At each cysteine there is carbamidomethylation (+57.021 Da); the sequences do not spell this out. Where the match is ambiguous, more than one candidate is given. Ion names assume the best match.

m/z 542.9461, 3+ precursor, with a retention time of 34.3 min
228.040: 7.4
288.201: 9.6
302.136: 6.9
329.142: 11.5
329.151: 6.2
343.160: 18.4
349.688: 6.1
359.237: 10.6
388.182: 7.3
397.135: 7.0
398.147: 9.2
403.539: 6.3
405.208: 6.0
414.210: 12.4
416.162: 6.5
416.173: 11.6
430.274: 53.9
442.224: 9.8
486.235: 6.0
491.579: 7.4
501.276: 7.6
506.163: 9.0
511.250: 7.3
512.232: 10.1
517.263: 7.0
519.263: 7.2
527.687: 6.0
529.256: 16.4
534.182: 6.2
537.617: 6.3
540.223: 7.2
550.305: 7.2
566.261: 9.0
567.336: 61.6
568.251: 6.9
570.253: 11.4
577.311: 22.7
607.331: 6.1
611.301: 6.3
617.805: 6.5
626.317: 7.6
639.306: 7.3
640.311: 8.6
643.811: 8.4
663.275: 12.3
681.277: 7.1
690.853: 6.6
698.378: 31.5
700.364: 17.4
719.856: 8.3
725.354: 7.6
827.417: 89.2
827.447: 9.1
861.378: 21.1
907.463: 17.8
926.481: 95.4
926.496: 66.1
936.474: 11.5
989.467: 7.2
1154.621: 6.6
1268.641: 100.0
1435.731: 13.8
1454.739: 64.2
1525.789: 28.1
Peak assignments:
288.201 → y2 +IR
359.237 → y3 +A
430.274 → y4 +A
567.336 → y5 +H
698.378 → y6 +M
349.688 → y6^2
827.417 → y7 +E
414.210 → y7^2
926.481 → y8 +V
577.311 → y10^2 +NI
1268.641 → y11 +D
1454.739 → y13 +SV
1525.789 → y14 +A
550.305 → y5-17
405.208 → y7-18^2
626.317 → y11-17^2
570.253 → b6-18
302.136 → internal-SVD
329.142 → internal-VDN
343.160 → internal-DNI
398.147 → internal-EMH
ID: TASVDNIVEMHAAIR
Confidence: 99%
Mods: none
Calculated monoisotopic mass: 1625.8195 Da
Error: -1.9 ppm
Matched intensity: 60%
Cleavages seen: 11 of 14
Species: Caulobacter vibrioides
Neutral mass: 1625.816 Da
Residues the ladder does not order: S3-V4, N6-I7, I14-R15

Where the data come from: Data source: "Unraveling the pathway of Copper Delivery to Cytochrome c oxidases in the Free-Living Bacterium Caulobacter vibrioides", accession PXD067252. The sample was prepared from Caulobacter vibrioides NA1000. enzyme=trypsin. The measurements were made on timsTOF Pro.